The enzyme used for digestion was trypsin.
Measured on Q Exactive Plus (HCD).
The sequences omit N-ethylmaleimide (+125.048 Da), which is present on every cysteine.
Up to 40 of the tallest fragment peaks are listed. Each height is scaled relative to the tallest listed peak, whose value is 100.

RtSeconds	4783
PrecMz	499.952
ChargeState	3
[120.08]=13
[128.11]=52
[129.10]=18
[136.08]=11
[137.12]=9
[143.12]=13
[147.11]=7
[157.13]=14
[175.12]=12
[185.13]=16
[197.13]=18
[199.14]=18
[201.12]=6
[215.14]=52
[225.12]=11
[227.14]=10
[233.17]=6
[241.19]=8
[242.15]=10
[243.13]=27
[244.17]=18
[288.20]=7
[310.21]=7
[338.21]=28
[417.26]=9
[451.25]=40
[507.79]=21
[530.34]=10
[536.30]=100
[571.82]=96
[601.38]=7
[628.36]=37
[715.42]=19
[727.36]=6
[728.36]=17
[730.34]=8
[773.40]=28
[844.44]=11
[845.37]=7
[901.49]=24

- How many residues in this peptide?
  Residues: 14.

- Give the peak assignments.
  - y1, 175.12
- y3, 417.26
- y4, 530.34
- y5, 601.38
- y6, 715.42
- y8, 901.49
- y8^2, 451.25
- y9^2, 507.79
- y10^2, 536.30
- y11^2, 571.82
- y12^2, 628.36
- b2, 243.13
- b2-H2O, 225.12
- b3-H2O, 338.21
- a2, 215.14
- int(LA-CO), 157.13
- int(LA), 185.13
- int(LAG), 242.15

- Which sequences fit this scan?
  #1 ELLAGLGENAINKR [very high]

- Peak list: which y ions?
  y1, y3, y4, y5, y6, y8, y9, y10, y11 and y12.

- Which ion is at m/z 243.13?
  The peak at m/z 243.13 comes from b2, that is, the first 2 residues (EL), charge 1+.